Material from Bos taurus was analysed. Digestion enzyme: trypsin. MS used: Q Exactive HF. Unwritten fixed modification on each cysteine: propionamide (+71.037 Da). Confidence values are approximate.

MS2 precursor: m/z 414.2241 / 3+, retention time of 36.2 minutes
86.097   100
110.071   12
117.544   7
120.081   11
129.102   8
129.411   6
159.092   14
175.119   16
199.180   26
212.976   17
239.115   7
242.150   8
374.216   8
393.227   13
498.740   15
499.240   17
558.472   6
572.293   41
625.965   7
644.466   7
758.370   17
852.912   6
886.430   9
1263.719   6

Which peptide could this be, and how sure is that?
IIQQWPHYR
Probability: 99%
Other contenders: none found

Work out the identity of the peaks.
175.119 (y1+), 572.293 (y4+), 758.370 (y5+), 886.430 (y6+), 499.240 (y7-NH3++), 199.180 (a2+), 242.150 (internal IQ), 86.097 (imm L/I), 110.071 (imm H), 159.092 (imm W)

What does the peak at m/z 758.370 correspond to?
Identity of m/z 758.370: y5+ - the last 5 residues (WPHYR), charge 1+.